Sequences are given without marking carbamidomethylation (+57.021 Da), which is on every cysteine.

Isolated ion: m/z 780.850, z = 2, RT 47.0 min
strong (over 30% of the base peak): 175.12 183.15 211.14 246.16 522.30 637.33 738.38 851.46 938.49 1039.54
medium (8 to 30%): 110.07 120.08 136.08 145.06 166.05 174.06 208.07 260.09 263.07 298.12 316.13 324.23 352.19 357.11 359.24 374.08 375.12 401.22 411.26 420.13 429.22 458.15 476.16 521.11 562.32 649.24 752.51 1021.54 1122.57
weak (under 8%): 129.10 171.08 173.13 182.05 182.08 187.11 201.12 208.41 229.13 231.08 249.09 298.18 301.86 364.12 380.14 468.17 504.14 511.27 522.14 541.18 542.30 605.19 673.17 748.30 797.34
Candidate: SGDDM[Oxidation]TSLTDYIAR
Probability correct: 99%
Mods: oxidation on M5 | Calculated mass: 1559.6774 Da | Share of listed intensity explained: 64% | Residues the ladder does not order: S1-G2
Fragment matches:
938.49: y8
738.38: y6
1039.54: y9
851.46: y7
522.30: y4
246.16: y2
175.12: y1
637.33: y5
375.12: b4
359.24: y3
260.09: b3
1021.54: y9-18
136.08: immonium Y
458.15: b5-64
1122.57: y10-64
263.07: internal DM[Oxidation]
145.06: b2
357.11: b4-18
522.14: b5
173.13: internal SL-28
605.19: b6-18
511.27: y9-18^2
201.12: internal SL
229.13: y2-17
380.14: internal TDY
504.14: b5-18
364.12: internal DM[Oxidation]T
249.09: internal M[Oxidation]T
231.08: internal M[Oxidation]T-18

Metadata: The proteins were cleaved with trypsin. Recorded with HCD fragmentation (instrument: Q Exactive).